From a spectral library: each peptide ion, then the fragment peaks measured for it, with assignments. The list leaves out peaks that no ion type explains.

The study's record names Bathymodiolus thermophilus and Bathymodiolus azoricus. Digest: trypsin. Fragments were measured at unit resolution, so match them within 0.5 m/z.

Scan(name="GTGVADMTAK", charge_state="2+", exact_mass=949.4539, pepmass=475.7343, peak_mz=np.array([159.06,198.07,287.22,315.24,386.32,396.88,450.26,466.84,565.24,566.35,636.32,637.33,735.41,792.39,793.39]), i=np.array([2,2,11,14,3,6,2,100,9,2,44,10,4,18,6]), assignment=["b2","b3-H2O","a4","b4","b5","y8 2+","y4","parent-H2O 2+","y5","y5 iso1","y6","y6 iso1","y7","y8","y8 iso1"])
Probability: 99%

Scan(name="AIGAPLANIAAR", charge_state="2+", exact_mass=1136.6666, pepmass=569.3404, peak_mz=np.array([185.18,242.17,246.25,285.27,313.31,317.29,413.48,449.05,477.31,523.35,544.46,545.61,560.14,615.41,821.61,825.57,826.54,892.62,953.60,954.63]), i=np.array([5,11,4,13,23,3,28,2,3,2,4,2,16,3,2,100,32,2,16,6]), assignment=["b2","b3","y2","a4","b4","y3","y8 2+","y9 2+","y10 2+","b6","y5","y5 iso1","parent-H2O 2+","y6","b9","y8","y8 iso1","b10","y10","y10 iso1"])
Probability: 99%

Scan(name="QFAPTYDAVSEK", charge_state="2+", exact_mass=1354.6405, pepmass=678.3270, peak_mz=np.array([347.24,363.26,462.37,496.34,505.38,540.84,648.41,649.33,669.48,811.36,812.45,877.40,976.38,1009.47,1010.46]), i=np.array([4,4,3,3,29,4,6,2,100,3,1,2,2,14,4]), assignment=["b3","y3","y4","y9-H2O 2+","y9 2+","y10 2+","y6","y6 iso1","parent-H2O 2+","y7","y7 iso1","b8-NH3","b9-NH3","y9","y9 iso1"])
Probability: 99%